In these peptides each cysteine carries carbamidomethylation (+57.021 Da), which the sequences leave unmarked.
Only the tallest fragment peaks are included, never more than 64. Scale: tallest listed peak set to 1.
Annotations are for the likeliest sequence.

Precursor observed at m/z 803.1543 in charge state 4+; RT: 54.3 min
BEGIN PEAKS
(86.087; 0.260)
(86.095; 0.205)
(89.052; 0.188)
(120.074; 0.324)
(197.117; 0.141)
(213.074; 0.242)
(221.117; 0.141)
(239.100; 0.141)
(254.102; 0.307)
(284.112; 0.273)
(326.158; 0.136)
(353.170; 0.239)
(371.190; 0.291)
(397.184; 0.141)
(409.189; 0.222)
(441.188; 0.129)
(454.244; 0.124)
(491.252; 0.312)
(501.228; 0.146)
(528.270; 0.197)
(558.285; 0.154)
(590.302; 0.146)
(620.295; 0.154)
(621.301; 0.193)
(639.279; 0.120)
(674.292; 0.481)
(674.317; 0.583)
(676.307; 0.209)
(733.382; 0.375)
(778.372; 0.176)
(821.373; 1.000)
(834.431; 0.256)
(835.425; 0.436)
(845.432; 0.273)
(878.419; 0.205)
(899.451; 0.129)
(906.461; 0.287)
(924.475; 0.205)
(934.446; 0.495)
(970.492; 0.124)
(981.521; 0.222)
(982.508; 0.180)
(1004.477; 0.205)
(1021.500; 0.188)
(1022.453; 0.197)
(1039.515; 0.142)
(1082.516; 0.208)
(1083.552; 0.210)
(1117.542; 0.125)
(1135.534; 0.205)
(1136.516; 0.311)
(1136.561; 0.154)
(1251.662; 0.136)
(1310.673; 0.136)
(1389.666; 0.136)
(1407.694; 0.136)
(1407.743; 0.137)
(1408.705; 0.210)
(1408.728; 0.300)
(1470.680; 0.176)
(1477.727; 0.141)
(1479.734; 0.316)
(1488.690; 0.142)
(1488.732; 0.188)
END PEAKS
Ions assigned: y6 at 733.38; y7 at 834.43; y8 at 981.52; y8(2+) at 491.25; y11 at 1310.67; y12 at 1407.74; b6 at 674.32; b7 at 821.37; b8 at 934.45; b9 at 1021.50; b10 at 1135.53; b4-H2O at 454.24; b9-NH3 at 1004.48; b10-H2O at 1117.54; b14-NH3 at 1488.69; b26-NH3(2+) at 1408.71; a8 at 906.46; internal PSSV at 371.19; immonium L/I at 86.10
Best hit: ERVSSDFISNPSSVIIAPDLTFTLENMVK - 90%
Formula: C142H229N35O47S; Monoisotopic mass: 3208.6326 Da; Mass error: -13.8 ppm; Cleavages seen: 10 of 28

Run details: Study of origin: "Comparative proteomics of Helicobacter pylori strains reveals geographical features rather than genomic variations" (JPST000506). Sample conditions: organism: Helicobacter pylori. Enzyme used for proteolysis: trypsin.